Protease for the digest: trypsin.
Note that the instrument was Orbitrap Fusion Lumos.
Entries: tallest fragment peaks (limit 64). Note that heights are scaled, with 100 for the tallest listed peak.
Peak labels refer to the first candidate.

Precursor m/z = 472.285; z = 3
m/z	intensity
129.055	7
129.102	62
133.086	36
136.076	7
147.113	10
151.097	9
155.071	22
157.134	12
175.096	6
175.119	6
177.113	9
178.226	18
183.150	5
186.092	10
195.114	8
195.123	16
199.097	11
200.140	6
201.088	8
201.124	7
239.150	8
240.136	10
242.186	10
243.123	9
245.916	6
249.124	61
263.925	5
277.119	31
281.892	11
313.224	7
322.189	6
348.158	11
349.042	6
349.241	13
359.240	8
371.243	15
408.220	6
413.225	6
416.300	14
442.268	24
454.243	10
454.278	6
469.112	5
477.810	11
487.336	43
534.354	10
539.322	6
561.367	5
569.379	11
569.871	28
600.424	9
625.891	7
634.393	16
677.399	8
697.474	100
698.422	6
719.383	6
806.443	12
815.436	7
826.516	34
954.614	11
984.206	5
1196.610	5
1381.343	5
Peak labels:
147.11  y1
416.30  y3
487.34  y4
600.42  y5
697.47  y6
349.24  y6^2
826.52  y7
954.61  y8
477.81  y8^2
534.35  y9^2
569.87  y10^2
634.39  y11^2
277.12  b2
348.16  b3
815.44  b7
408.22  b7^2
129.10  y1-H2O
200.14  y3-NH3^2
249.12  a2
201.09  internal EA
242.19  internal LK
313.22  internal ALK
442.27  internal EALK
Rank 1: FEALKEPLAIRK
ID confidence: secure
Mods: none
Share of listed intensity explained: 59%
Cleavages seen: 10 of 11
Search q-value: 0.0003
Neutral mass: 1413.833 Da
Order not fixed by the main ion series: I10-R11